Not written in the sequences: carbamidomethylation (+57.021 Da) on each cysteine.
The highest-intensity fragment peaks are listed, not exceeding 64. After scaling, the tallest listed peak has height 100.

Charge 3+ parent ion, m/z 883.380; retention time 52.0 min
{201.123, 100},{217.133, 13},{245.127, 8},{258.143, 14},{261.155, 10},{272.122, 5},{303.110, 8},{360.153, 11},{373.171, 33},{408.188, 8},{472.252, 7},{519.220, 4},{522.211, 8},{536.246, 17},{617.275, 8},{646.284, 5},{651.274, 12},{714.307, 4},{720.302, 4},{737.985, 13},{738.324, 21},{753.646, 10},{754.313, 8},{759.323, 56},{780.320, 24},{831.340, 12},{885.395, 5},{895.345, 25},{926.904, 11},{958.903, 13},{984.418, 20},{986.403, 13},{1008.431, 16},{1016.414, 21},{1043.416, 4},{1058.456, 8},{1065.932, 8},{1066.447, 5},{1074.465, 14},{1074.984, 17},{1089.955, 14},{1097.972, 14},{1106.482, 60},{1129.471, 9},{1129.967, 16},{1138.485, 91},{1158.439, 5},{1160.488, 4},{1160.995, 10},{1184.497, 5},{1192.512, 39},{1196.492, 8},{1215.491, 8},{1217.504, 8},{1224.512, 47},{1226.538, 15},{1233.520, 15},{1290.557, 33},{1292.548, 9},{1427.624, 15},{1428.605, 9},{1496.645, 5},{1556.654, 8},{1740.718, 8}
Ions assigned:
- y2, 261.155
- y3, 408.188
- y4, 536.246
- y5, 651.274
- y6, 780.320
- y7, 895.345
- y8, 1008.431
- y10, 1233.520
- y10^2+, 617.275
- y11, 1290.557
- y12, 1427.624
- y12^2+, 714.307
- y13, 1556.654
- y15^2+, 885.395
- y16^2+, 958.903
- y17^2+, 1016.414
- y18^2+, 1089.955
- y19^2+, 1138.485
- y21^2+, 1224.512
- b2, 201.123
- b3, 258.143
- b4, 373.171
- y4-CH4SO, 472.252
- y4-NH3, 519.220
- y7-CH4SO, 831.340
- y16-CH4SO^2+, 926.904
- y17-CH4SO^2+, 984.418
- y19-CH4SO^2+, 1106.482
- y19-H2O^2+, 1129.471
- y19-NH3^2+, 1129.967
- y21-CH4SO^2+, 1192.512
- y21-H2O^2+, 1215.491
- b10-H2O, 1074.465
- PF-CO internal, 217.133
- PF internal, 245.127
- VGD internal, 272.122
- DPF internal, 360.153
- PFDM(ox)NV internal, 720.302
Peptide call: TVGDPFDM(ox)NVEHGPQIDEDQM(ox)NK, 99%
PTMs: oxidation on M8 and oxidation on M21
Formula: C109H166N30O43S2
Share of listed intensity explained: 73%
Bonds covered: 18 of 22
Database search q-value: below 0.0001
Taxon: Nasonia vitripennis
Measured neutral mass: 2647.118 Da

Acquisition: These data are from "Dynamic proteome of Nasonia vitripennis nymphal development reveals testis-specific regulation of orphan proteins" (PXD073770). Organism(s): Nasonia vitripennis. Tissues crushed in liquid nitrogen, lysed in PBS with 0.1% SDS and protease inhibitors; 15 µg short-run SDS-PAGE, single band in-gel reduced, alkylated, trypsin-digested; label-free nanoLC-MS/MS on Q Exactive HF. Digestion protease: trypsin. Analysis was carried out on Q Exactive HF.